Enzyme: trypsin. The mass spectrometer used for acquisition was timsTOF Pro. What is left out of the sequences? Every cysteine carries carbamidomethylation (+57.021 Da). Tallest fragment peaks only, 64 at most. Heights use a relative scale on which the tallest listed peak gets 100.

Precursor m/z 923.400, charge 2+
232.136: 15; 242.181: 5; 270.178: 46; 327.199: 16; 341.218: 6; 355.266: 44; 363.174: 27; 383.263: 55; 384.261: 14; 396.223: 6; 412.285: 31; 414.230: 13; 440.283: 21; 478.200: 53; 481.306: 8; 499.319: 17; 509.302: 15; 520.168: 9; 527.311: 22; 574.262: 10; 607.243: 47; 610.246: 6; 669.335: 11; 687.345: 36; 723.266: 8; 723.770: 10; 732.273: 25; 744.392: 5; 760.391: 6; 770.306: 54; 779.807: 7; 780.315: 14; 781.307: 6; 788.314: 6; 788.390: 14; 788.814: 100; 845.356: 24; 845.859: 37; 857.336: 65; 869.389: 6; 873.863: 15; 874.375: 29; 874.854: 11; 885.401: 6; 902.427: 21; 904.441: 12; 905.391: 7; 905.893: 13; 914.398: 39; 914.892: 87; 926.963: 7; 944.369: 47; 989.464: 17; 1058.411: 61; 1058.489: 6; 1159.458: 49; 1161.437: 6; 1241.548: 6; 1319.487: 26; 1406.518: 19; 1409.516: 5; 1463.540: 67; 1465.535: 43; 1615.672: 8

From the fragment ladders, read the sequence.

A precursor at m/z 923.400 with charge 2+ means a neutral mass of 1844.785 Da.

The y-ion series, read from the C-terminus, with a start of 19.018 (water plus a proton):
y2 232.136: +213.118 = a gap that could be G + R, or N + V
y3 363.174: +131.038 = M
y4 478.200: +115.026 = D
y5 607.243: +129.043 = E
y6 770.306: +163.063 = Y
y7 857.336: +87.030 = S
y8 944.369: +87.033 = S
y9 1058.411: +114.042 = N
y10 1159.458: +101.047 = T
y11 1319.487: +160.029 = C(+57.02)
y12 1406.518: +87.031 = S
y13 1463.540: +57.022 = G
Last y ion to MH+: 382.25 = a gap that this step does not resolve

The b series goes from the N-terminus, and its starting value is a proton (1.007):
b(n) 270.178: +269.171 = a gap that could be L/I + R
b(n) 383.263: +113.085 = L/I
b(n) 440.283: +57.020 = G
b(n) 527.311: +87.028 = S
b(n) 687.345: +160.034 = C(+57.02)
b(n) 788.390: +101.045 = T
b(n) 902.427: +114.037 = N
b(n) 989.464: +87.037 = S

Together the steps give [269.171 Da]LGSCTNSSYEDM[213.118 Da], with each open stretch written as its mass. Any L could be I.

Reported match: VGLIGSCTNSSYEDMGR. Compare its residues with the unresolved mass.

269.171 = VGL (calculated 269.174)
213.118 = GR (calculated 213.123)
Peptide mass: 1844.803 Da (calculated).

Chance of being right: 0.99
Peak labels: y2 at 232.136, y3 at 363.174, y4 at 478.200, y5 at 607.243, y6 at 770.306, y7 at 857.336, y8 at 944.369, y9 at 1058.411, y10 at 1159.458, y11 at 1319.487, y12 at 1406.518, y13 at 1463.540, y13++ at 732.273, y14++ at 788.814, y15++ at 845.356, y16++ at 873.863, b3 at 270.178, b4 at 383.263, b5 at 440.283, b6 at 527.311, b7 at 687.345, b8 at 788.390, b9 at 902.427, b10 at 989.464, y13-H2O++ at 723.266, y14-H2O++ at 779.807, b6-H2O at 509.302, b7-H2O at 669.335, b9-NH3 at 885.401, b11-H2O at 1058.489, a3 at 242.181, a4 at 355.266, a5 at 412.285, a6 at 499.319, a8 at 760.391, prec-H2O++ at 914.398, prec-NH3++ at 914.892, internal GLIG at 341.218, y13-H2O++ isotope at 723.770, y15++ isotope at 845.859